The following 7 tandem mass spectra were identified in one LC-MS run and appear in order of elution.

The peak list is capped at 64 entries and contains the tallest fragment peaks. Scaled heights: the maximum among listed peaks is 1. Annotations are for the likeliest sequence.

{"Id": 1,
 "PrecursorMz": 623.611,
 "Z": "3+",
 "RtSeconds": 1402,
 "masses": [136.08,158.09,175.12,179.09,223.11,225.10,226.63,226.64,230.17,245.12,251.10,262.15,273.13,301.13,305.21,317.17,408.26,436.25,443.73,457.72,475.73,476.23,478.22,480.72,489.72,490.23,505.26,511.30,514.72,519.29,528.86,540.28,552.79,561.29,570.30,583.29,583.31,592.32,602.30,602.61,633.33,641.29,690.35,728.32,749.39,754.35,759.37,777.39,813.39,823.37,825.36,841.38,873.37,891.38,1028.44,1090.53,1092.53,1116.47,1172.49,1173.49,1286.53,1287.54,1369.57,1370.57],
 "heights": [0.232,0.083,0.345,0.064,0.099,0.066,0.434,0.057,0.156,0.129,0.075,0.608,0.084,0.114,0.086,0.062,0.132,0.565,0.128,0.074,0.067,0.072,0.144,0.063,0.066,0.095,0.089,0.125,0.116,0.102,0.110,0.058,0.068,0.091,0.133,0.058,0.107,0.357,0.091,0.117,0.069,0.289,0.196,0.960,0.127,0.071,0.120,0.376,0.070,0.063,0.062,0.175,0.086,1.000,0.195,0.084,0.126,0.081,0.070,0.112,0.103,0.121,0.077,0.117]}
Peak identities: 175.12 [y1] | 262.15 [y2] | 478.22 [y4] | 641.29 [y5] | 728.32 [y6] | 891.38 [y7] | 1028.44 [y8] | 514.72 [y8^2] | 1172.49 [y10] | 1286.53 [y11] | 436.25 [b1] | 583.29 [b2] | 754.35 [b4] | 841.38 [b5] | 489.72 [b6^2] | 158.09 [y1-NH3] | 245.12 [y2-NH3] | 873.37 [y7-H2O] | 1369.57 [y12-CH4SO] | 519.29 [b2-CH4SO] | 633.33 [b3-CH4SO] | 690.35 [b4-CH4SO] | 777.39 [b5-CH4SO] | 823.37 [b5-H2O] | 480.72 [b6-H2O^2] | 408.26 [a1] | 813.39 [a5] | 223.11 [internal-YS-CO] | 225.10 [internal-SH] | 251.10 [internal-YS] | 273.13 [internal-HY-CO] | 301.13 [internal-HY] | 136.08 [immonium Y] | 305.21 [cleaved tag] | 1287.54 [y11 isotope] | 1370.57 [y12-CH4SO isotope]
Peptide: (+304.21)-MM(+15.99)NGSHYSYSESR (confidence 0.98)
Mods: a TMTpro tag on the N-terminus and oxidation on M2
Elemental formula: C71[13C]7H118N20[15N]2O27S2
Monoisotopic mass: 1867.8154 Da
Neutral mass: 1867.811 Da
Order taken from the database: S10-E11

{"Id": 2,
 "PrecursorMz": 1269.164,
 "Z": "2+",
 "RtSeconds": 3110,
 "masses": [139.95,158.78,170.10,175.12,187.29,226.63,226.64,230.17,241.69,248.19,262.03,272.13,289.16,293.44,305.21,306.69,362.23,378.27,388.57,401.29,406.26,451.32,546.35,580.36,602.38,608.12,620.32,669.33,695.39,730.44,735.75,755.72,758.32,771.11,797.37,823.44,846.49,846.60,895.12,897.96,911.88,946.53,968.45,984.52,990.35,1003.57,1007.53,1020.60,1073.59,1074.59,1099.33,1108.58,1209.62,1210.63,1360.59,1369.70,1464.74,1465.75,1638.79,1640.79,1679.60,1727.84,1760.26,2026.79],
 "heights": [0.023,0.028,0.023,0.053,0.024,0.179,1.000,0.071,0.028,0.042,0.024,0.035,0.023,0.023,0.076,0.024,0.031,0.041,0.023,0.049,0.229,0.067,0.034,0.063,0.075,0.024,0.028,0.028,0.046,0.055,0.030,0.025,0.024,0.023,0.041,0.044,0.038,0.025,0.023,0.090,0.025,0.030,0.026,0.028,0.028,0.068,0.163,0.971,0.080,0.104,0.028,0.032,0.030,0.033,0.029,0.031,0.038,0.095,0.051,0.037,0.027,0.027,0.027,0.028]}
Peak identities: 451.32 [y1] | 580.36 [y2] | 695.39 [y3] | 823.44 [y5] | 1007.53 [y7] | 1108.58 [y8] | 1209.62 [y9] | 1464.74 [y12] | 406.26 [b1] | 602.38 [b3] | 730.44 [b4] | 1073.59 [b7] | 378.27 [a1] | 305.21 [cleaved tag] | 1074.59 [b7 isotope] | 1210.63 [y9 isotope]
Peptide: (+304.21)-TPVQSQQPSATTPSGADEK(+304.21) (confidence 0.99)
Mods: a TMTpro tag on the N-terminus and a TMTpro tag on K19
Elemental formula: C95[13C]14H179N25[15N]4O39
Monoisotopic mass: 2536.3266 Da
Neutral mass: 2536.313 Da
Order taken from the database: P2-V3, S5-Q7, P8-A10, P13-S14, G15-A16

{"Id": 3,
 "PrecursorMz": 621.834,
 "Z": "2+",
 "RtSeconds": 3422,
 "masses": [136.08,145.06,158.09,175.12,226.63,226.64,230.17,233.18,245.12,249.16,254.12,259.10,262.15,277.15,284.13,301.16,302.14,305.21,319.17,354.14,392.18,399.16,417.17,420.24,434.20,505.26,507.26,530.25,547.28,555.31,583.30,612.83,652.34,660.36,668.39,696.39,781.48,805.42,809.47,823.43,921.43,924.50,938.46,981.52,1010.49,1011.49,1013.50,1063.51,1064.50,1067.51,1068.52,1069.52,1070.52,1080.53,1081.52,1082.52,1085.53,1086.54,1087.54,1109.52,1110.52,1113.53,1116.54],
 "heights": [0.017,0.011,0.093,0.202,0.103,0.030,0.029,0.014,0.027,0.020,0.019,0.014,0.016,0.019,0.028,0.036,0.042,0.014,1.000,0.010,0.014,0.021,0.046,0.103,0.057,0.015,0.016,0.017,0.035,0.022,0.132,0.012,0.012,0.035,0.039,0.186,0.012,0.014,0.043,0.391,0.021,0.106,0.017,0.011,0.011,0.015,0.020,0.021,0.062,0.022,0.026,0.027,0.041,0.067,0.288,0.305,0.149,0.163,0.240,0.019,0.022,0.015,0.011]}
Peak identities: 175.12 [y1] | 262.15 [y2] | 319.17 [y3] | 434.20 [y4] | 547.28 [y5] | 660.36 [y6] | 823.43 [y7] | 420.24 [b1] | 583.30 [b2] | 696.39 [b3] | 809.47 [b4] | 924.50 [b5] | 981.52 [b6] | 158.09 [y1-NH3] | 245.12 [y2-NH3] | 301.16 [y3-H2O] | 302.14 [y3-NH3] | 417.17 [y4-NH3] | 530.25 [y5-NH3] | 805.42 [y7-H2O] | 555.31 [a2] | 668.39 [a3] | 781.48 [a4] | 612.83 [p-H2O^2] | 145.06 [internal-GS] | 249.16 [internal-YL-CO] | 277.15 [internal-YL] | 505.26 [internal-YLID] | 136.08 [immonium Y] | 305.21 [cleaved tag]
Peptide: (+304.21)-DYLIDGSR (confidence 0.99)
Mods: a TMTpro tag on the N-terminus
Elemental formula: C48[13C]7H88N12[15N]2O18
Monoisotopic mass: 1241.6577 Da
Neutral mass: 1241.653 Da
Order taken from the database: none

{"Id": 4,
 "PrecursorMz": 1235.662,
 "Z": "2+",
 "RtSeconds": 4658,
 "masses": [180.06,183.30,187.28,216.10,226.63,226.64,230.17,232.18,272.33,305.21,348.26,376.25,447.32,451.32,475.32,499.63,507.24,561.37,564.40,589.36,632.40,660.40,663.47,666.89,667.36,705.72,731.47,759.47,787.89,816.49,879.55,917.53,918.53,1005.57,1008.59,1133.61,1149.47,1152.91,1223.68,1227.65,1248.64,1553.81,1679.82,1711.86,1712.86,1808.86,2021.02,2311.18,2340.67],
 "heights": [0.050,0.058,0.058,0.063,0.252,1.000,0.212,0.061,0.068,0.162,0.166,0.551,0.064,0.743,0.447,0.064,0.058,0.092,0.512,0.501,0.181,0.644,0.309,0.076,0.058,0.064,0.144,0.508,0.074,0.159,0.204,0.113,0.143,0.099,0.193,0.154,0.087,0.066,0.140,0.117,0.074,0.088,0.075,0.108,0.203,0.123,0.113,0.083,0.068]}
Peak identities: 451.32 [y1] | 564.40 [y2] | 663.47 [y3] | 879.55 [y5] | 1008.59 [y6] | 1223.68 [y8] | 1711.86 [y13] | 376.25 [b1] | 475.32 [b2] | 589.36 [b3] | 660.40 [b4] | 759.47 [b5] | 816.49 [b6] | 917.53 [b7] | 1133.61 [b9] | 348.26 [a1] | 447.32 [a2] | 561.37 [a3] | 632.40 [a4] | 731.47 [a5] | 216.10 [internal-SQ] | 305.21 [cleaved tag] | 1712.86 [y13 isotope]
Peptide: (+304.21)-AVNAVGTSENSQESEVIK(+304.21) (confidence 0.99)
Mods: a TMTpro tag on the N-terminus and a TMTpro tag on K18
Elemental formula: C92[13C]14H178N24[15N]4O38
Monoisotopic mass: 2469.3208 Da
Neutral mass: 2469.309 Da
Order taken from the database: S8-E9, S11-Q12, S14-E15

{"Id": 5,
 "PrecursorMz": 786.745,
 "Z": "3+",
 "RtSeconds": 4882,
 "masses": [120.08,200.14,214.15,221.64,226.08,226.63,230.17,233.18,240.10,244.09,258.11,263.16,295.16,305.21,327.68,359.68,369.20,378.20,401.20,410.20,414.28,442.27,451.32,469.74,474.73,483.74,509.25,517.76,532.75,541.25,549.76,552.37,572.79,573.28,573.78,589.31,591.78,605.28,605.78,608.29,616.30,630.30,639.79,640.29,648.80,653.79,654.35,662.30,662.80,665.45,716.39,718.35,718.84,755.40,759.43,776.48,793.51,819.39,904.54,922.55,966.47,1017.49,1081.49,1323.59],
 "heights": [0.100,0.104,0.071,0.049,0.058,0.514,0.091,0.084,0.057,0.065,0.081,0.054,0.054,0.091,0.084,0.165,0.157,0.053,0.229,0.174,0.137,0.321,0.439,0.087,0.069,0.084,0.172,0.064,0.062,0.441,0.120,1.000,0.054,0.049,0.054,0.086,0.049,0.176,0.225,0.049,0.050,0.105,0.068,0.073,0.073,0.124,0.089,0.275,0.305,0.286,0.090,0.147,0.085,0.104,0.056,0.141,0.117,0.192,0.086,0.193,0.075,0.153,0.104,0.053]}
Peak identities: 451.32 [y1] | 552.37 [y2] | 665.45 [y3] | 793.51 [y4] | 922.55 [y5] | 442.27 [b1] | 221.64 [b1^2] | 589.31 [b2] | 295.16 [b2^2] | 718.35 [b3] | 359.68 [b3^2] | 819.39 [b4] | 410.20 [b4^2] | 966.47 [b5] | 483.74 [b5^2] | 1081.49 [b6] | 541.25 [b6^2] | 605.28 [b7^2] | 1323.59 [b8] | 662.30 [b8^2] | 718.84 [b9^2] | 776.48 [y4-NH3] | 904.54 [y5-H2O] | 654.35 [b3-CH4SO] | 755.40 [b4-CH4SO] | 401.20 [b4-H2O^2] | 474.73 [b5-H2O^2] | 1017.49 [b6-CH4SO] | 653.79 [b8-NH3^2] | 414.28 [a1] | 240.10 [internal-EQ-H2O] | 244.09 [internal-DQ] | 258.11 [internal-EQ] | 120.08 [immonium F] | 305.21 [cleaved tag] | 605.78 [b7^2 isotope] | 662.80 [b8^2 isotope]
Peptide: (+304.21)-HM(+15.99)ETFDQNIEQITK(+304.21) (confidence 0.99)
Mods: a TMTpro tag on the N-terminus, oxidation on M2 and a TMTpro tag on K14
Elemental formula: C90[13C]14H166N22[15N]4O33S
Monoisotopic mass: 2357.2182 Da
Neutral mass: 2357.213 Da
Order taken from the database: none

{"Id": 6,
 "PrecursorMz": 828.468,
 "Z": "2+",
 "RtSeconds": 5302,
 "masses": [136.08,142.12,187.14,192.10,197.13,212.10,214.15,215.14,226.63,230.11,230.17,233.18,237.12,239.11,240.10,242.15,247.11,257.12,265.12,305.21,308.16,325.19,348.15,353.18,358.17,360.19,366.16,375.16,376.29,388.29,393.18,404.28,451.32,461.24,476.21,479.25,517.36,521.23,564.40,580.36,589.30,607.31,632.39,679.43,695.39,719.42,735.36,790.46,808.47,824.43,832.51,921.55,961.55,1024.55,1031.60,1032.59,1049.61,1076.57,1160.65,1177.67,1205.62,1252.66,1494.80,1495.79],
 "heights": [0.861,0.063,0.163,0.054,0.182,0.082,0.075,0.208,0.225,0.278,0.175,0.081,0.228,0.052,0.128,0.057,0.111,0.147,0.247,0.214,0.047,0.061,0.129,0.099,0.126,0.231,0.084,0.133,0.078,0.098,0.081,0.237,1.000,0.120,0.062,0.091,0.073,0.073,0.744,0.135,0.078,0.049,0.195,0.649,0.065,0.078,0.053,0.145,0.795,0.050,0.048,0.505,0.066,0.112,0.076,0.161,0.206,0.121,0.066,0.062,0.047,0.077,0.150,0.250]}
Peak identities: 451.32 [y1] | 580.36 [y2] | 695.39 [y3] | 824.43 [y4] | 1024.55 [y6] | 1252.66 [y8] | 404.28 [b1] | 517.36 [b2] | 632.39 [b3] | 719.42 [b4] | 832.51 [b5] | 961.55 [b6] | 1076.57 [b7] | 1205.62 [b8] | 376.29 [a1] | 305.21 [cleaved tag]
Peptide: (+304.21)-VIDSLEDEK(+304.21) (confidence 0.99)
Mods: a TMTpro tag on the N-terminus and a TMTpro tag on K9
Elemental formula: C60[13C]14H124N12[15N]4O25
Monoisotopic mass: 1654.9275 Da
Neutral mass: 1654.921 Da
Order taken from the database: none

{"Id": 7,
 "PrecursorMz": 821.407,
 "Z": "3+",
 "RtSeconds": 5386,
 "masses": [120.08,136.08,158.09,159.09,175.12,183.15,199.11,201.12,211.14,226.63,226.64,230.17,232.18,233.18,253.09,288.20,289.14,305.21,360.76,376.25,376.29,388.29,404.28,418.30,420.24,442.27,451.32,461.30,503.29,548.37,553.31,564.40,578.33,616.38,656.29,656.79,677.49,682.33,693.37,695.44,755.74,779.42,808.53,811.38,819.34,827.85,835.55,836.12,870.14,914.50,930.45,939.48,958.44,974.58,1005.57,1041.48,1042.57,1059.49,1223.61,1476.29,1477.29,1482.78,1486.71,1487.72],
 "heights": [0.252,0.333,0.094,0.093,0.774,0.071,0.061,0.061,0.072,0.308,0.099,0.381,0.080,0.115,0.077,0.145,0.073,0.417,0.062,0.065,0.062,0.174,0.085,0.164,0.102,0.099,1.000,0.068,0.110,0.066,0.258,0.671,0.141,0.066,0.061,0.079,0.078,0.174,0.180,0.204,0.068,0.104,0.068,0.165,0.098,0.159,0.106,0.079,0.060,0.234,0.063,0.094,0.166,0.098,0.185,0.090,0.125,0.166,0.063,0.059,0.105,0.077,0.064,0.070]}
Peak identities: 451.32 [y1] | 564.40 [y2] | 695.44 [y3] | 808.53 [y4] | 420.24 [b1] | 682.33 [b3] | 811.38 [b4] | 958.44 [b5] | 1059.49 [b6] | 656.29 [b8^2] | 827.85 [b11^2] | 1041.48 [b6-H2O] | 819.34 [b11-NH3^2] | 930.45 [a5] | 120.08 [immonium F] | 305.21 [cleaved tag] | 656.79 [b8^2 isotope]
Peptide: (+304.21)-DFDEFTHDNNDIMLK(+304.21) (confidence 0.99)
Mods: a TMTpro tag on the N-terminus and a TMTpro tag on K15
Elemental formula: C96[13C]14H166N22[15N]4O35S
Monoisotopic mass: 2461.2081 Da
Neutral mass: 2461.199 Da
Order taken from the database: F2-D3, H7-D8, N9-D11

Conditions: The sample under study is from Mus musculus. Experimental condition: run type: fraction series; material: soleus muscle; fraction: 54. Digest: trypsin. Fragmentation by HCD; spectra measured on Orbitrap Exploris 480.